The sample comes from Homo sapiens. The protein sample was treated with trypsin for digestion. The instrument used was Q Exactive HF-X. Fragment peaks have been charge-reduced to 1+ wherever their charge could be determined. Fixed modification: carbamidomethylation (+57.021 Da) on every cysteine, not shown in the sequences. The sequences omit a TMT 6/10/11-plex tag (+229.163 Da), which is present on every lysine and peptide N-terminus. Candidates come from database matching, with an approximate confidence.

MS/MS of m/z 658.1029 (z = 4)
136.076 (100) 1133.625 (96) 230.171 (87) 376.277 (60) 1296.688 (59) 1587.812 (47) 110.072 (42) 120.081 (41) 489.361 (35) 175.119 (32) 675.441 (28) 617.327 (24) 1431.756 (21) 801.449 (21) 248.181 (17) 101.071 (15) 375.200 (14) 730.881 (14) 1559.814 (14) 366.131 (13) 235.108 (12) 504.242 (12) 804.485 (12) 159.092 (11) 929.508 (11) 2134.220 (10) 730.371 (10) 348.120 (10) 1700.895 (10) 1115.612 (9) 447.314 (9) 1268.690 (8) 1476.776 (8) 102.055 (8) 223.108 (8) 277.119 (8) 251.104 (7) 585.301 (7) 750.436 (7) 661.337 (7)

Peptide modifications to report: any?
No, none.

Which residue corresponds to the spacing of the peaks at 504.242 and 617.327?
They sit 113.085 apart, and that matches leucine or isoleucine (L/I) (residue mass 113.084).

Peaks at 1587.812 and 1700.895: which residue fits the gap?
Delta = 113.083; match: leucine or isoleucine (L/I) (residue mass 113.084).

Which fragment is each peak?
immonium Y = 136.076, b6+ = 1133.625, whole tag = 230.171, b7+ = 1296.688, b9+ = 1587.812, y1+ = 175.119, y5+ = 617.327, y7+ = 801.449, immonium Q = 101.071, y3+ = 375.200, a9+ = 1559.814, y4+ = 504.242, y8+ = 929.508, b10+ = 1700.895, b6-H2O+ = 1115.612, a7+ = 1268.690, immonium E = 102.055, b4+ = 661.337

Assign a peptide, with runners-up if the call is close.
SQTDKDYYQLQAILEAER [0.99]

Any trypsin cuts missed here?
Missed sites: 1, after K5.

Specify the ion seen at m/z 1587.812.
m/z 1587.812 is b9+: the first 9 residues (SQTDKDYYQ), charge 1+.

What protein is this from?
Rho-associated protein kinase 1 (ROCK1, Q13464), residues 597 to 614.